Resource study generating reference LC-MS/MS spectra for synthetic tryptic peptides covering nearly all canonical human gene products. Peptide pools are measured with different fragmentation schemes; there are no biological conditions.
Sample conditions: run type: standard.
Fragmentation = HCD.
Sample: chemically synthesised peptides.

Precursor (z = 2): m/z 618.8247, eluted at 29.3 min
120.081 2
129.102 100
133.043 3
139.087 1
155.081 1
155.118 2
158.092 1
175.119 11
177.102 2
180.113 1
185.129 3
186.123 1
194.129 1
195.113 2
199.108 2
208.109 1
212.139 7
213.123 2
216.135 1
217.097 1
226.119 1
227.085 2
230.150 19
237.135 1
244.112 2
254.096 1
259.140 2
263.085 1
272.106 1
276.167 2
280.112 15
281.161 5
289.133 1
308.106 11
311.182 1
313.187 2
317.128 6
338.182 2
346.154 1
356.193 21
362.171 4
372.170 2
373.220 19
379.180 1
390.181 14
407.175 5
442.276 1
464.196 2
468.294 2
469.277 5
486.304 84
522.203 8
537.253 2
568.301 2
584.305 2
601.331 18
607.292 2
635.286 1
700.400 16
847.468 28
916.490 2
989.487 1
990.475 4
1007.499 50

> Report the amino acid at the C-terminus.
Arginine, i.e. R.

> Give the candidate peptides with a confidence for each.
TKC(cam)FVDLPTR, secure

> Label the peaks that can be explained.
y1 at 175.119 | y2 at 276.167 | y3 at 373.220 | y4 at 486.304 | y5 at 601.331 | y6 at 700.400 | y7 at 847.468 | y8 at 1007.499 | y9²⁺ at 568.301 | b2 at 230.150 | b3 at 390.181 | b4 at 537.253 | y1-NH3 at 158.092 | y2-NH3 at 259.140 | y3-NH3 at 356.193 | y4-H2O at 468.294 | y4-NH3 at 469.277 | y5-NH3 at 584.305 | y8-H2O at 989.487 | y8-NH3 at 990.475 | b2-H2O at 212.139 | b2-NH3 at 213.123 | b3-H2O at 372.170 | PT internal at 199.108 | C(cam)F-CO internal at 280.112 | KC(cam) internal at 289.133 | C(cam)F internal at 308.106 | FVD internal at 362.171 | C(cam)FV internal at 407.175 | C(cam)FVD internal at 522.203 | immonium F at 120.081 | immonium C(cam) at 133.043

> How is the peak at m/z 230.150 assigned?
Ion b2 is the peak at m/z 230.150: the first 2 residues (TK), charge 1+.

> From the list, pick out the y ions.
y1, y2, y3, y4, y5, y6, y7, y8 and y9.

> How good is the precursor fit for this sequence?
Since the calculated m/z is 618.8239, the error works out to +1.3 ppm.

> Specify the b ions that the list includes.
b2, b3 and b4.